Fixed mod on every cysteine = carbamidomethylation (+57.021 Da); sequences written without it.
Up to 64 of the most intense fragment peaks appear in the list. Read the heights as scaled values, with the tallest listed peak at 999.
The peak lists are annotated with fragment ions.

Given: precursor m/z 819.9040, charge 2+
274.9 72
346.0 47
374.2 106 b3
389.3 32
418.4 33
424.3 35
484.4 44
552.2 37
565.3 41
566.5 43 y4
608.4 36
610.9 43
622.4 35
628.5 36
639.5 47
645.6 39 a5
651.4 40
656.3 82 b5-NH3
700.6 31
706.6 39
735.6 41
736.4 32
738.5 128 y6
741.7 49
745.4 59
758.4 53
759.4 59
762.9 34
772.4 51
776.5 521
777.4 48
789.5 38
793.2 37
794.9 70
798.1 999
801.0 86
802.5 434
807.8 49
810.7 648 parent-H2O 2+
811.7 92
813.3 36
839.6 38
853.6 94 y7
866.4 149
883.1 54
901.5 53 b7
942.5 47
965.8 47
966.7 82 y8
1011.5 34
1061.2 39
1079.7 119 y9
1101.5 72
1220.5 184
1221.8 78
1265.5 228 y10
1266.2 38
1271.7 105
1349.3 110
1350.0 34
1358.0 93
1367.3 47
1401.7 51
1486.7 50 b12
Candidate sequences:
1) CNVWILDGDLYHK(+6) 99%
Molecular formula: C68[13C]6H109N19O21S | Theoretical neutral mass: 1637.7967 Da | Precursor mass error: -2.0 ppm | Share of listed intensity explained: 26% | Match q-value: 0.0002

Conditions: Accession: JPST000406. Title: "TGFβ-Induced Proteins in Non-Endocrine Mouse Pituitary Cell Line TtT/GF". The specimen is from Mus musculus. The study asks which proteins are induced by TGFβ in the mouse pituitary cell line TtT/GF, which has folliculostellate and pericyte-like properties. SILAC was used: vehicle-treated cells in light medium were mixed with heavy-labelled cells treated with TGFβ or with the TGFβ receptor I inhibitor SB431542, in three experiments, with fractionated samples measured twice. The sample: strain: TtT/GF; material: cultured cells; silac mix: vehicle (light) and TGFβ (heavy); fraction: fraction 8. Enzymatic digestion was performed using trypsin. Source instrument: LTQ Orbitrap. Fragments were measured at unit resolution, so match them within 0.5 m/z.